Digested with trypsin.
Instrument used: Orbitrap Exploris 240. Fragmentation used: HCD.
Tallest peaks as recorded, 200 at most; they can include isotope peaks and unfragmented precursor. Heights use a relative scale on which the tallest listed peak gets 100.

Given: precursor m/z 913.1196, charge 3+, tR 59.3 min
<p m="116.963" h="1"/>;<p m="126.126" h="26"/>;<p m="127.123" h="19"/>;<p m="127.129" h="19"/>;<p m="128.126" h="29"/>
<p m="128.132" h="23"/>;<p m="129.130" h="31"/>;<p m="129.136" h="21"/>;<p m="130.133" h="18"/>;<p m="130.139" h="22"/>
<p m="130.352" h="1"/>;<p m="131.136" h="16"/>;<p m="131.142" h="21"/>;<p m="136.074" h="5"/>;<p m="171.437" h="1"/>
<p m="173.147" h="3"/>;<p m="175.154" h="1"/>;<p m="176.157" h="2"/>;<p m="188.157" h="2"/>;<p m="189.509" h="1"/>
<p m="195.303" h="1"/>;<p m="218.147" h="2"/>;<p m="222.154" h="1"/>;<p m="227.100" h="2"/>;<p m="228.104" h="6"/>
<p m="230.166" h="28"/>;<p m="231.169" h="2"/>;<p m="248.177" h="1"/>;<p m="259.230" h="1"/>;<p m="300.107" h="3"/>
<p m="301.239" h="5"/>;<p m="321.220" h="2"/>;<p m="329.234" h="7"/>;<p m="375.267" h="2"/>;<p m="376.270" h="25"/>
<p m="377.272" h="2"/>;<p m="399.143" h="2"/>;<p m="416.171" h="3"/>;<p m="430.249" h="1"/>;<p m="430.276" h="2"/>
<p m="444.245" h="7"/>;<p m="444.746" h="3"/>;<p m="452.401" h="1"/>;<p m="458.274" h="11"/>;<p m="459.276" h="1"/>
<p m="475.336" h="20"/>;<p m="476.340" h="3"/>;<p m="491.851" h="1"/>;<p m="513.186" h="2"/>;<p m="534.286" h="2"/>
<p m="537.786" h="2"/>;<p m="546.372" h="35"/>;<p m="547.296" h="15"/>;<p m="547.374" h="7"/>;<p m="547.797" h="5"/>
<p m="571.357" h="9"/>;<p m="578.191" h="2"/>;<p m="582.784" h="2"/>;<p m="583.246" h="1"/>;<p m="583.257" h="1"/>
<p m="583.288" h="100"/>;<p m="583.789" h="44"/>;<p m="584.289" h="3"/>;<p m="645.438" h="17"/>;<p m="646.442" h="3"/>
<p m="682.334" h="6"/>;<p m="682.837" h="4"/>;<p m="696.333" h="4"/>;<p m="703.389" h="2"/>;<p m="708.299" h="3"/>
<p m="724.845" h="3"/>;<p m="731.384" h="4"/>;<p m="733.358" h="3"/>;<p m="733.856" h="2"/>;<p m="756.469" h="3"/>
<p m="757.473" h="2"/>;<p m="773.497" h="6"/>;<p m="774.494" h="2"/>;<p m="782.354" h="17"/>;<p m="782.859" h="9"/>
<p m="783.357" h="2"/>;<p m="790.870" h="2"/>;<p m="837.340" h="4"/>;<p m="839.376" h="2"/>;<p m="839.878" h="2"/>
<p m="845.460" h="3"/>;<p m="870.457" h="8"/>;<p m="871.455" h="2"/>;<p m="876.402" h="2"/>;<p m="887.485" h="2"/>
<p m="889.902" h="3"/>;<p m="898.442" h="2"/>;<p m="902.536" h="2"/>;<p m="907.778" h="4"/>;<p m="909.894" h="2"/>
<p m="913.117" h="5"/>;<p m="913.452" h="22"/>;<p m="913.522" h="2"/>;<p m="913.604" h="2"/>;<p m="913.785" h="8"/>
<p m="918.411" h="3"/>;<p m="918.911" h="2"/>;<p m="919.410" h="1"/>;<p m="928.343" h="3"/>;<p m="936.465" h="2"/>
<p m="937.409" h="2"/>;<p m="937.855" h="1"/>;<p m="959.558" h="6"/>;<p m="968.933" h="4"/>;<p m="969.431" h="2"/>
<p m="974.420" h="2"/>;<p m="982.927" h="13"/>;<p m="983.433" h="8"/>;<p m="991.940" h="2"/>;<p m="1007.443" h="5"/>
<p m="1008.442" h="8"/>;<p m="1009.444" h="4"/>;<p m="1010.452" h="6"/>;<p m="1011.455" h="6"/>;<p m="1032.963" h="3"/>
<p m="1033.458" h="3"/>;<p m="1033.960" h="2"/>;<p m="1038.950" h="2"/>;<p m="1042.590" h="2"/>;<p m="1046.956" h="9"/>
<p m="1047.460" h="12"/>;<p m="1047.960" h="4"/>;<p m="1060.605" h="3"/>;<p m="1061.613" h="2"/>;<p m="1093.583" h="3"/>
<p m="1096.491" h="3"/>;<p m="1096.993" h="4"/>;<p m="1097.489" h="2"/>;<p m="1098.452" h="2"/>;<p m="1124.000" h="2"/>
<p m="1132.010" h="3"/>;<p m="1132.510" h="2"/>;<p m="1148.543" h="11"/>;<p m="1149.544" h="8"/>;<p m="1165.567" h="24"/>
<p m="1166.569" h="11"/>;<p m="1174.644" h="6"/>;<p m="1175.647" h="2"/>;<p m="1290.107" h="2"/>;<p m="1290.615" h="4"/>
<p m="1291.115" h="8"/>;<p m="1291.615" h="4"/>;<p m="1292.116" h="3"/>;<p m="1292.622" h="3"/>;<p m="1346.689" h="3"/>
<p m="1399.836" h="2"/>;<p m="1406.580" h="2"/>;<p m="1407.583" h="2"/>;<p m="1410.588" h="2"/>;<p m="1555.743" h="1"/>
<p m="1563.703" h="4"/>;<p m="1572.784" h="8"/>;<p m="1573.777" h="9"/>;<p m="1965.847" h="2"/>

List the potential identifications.
[+229.1629]-VELC[+57.0215]RYDPEGDNTGEQVAVK[+229.1629]
Probability: 0.99

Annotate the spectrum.
126.13 -> tag reporter, 127.12 -> tag reporter, 127.13 -> tag reporter, 128.13 -> tag reporter, 128.13 -> tag reporter, 129.13 -> tag reporter, 129.14 -> tag reporter, 130.13 -> tag reporter, 130.14 -> tag reporter, 131.14 -> tag reporter, 131.14 -> tag reporter, 136.07 -> Imm-Y, 227.10 -> int. PE, 230.17 -> intact tag, 231.17 -> intact tag iso1, 301.24 -> a1, 329.23 -> b1, 376.27 -> y1, 377.27 -> y1 iso1, 399.14 -> int. DPEG, 416.17 -> int. TGEQ, 430.28 -> a2, 444.25 -> b5++, 444.75 -> b5++ iso1, 458.27 -> b2, 459.28 -> b2 iso1, 475.34 -> y2, 476.34 -> y2 iso1, 513.19 -> int. PEGDN, 546.37 -> y3, 547.37 -> y3 iso1, 571.36 -> b3, 583.29 -> b7++, 583.79 -> b7++ iso1, 584.29 -> b7++ iso2, 645.44 -> y4, 646.44 -> y4 iso1, 696.33 -> b9++, 703.39 -> a4, 724.85 -> b10++, 731.38 -> b4, 756.47 -> y5-NH3, 757.47 -> y5-NH3 iso1, 773.50 -> y5, 774.49 -> y5 iso1, 782.35 -> b11++, 782.86 -> b11++ iso1, 783.36 -> b11++ iso2, 839.38 -> b12++, 839.88 -> b12++ iso1, 870.46 -> b5-NH3, 871.46 -> b5-NH3 iso1, 887.49 -> b5, 889.90 -> b13++, 902.54 -> y6, 909.89 -> b14-NH3++, 913.12 -> precursor+++, 918.41 -> b14++, 918.91 -> b14++ iso1, 919.41 -> b14++ iso2, 959.56 -> y7, 974.42 -> b15-NH3++, 982.93 -> b15++, 983.43 -> b15++ iso1, 1042.59 -> y8-H2O, 1046.96 -> b16++, 1047.46 -> b16++ iso1, 1047.96 -> b16++ iso2, 1060.61 -> y8, 1061.61 -> y8 iso1, 1096.49 -> b17++, 1096.99 -> b17++ iso1, 1097.49 -> b17++ iso2, 1132.01 -> b18++, 1132.51 -> b18++ iso1, 1148.54 -> b7-NH3, 1149.54 -> b7-NH3 iso1, 1165.57 -> b7, 1166.57 -> b7 iso1, 1174.64 -> y9, 1175.65 -> y9 iso1, 1346.69 -> y11, 1555.74 -> y13-NH3, 1563.70 -> b11, 1572.78 -> y13, 1573.78 -> y13 iso1

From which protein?
Tyrosine-protein kinase JAK1 (Jak1, P52332), residues 888 to 907.

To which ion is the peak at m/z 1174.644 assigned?
At m/z 1174.644: y9, corresponding to the last 9 residues (NTGEQVAVK), charge 1+.

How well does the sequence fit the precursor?
m/z (calc) = 913.1338; error = -15.5 ppm.

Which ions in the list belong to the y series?
y1, y2, y3, y4, y5, y6, y7, y8, y9, y11 and y13.